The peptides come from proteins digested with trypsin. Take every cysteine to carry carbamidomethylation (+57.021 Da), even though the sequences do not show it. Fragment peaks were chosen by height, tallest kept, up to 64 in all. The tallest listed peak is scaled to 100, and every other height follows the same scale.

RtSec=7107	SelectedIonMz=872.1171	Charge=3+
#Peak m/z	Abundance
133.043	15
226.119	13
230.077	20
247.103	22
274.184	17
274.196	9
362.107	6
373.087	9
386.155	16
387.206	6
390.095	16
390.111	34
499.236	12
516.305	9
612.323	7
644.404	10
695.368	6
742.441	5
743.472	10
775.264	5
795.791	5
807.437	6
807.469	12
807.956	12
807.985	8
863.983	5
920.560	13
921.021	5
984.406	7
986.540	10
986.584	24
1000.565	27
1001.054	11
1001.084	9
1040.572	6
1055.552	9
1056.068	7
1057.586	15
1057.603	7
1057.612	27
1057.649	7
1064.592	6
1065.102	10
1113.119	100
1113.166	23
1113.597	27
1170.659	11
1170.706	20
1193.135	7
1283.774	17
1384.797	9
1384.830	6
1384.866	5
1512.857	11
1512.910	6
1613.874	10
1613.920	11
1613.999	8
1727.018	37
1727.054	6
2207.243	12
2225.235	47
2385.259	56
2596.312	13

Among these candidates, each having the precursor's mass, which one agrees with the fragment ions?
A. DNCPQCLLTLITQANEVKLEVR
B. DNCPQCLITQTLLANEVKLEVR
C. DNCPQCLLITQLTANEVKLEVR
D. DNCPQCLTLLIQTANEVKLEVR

DNCPQCLITQTLLANEVKLEVR, listed as B. The b and y ions that match come to 19 for A, 22 for B, 18 for C and 17 for D.

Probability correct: 0.99
Fragment assignments: 133.04 C(cam) immonium | 226.12 PQ internal | 230.08 b2 | 274.18 y2 | 362.11 a3 | 373.09 b3-NH3 | 387.21 CLI internal | 390.11 b3 | 499.24 PQCL internal | 516.31 y4 | 644.40 y5 | 743.47 y6 | 775.26 b6 | 807.47 y14++ | 920.56 y16++ | 984.41 b8-NH3 | 1000.57 y17++ | 1040.57 y9-NH3 | 1056.07 y18-NH3++ | 1057.60 y9 | 1064.59 y18++ | 1065.10 y18++ isotope | 1113.12 y19++ | 1170.71 y10 | 1193.14 y20++ | 1283.77 y11 | 1384.83 y12 | 1512.86 y13 | 1613.92 y14 | 1727.02 y15 | 2207.24 y19-H2O | 2225.24 y19 | 2385.26 y20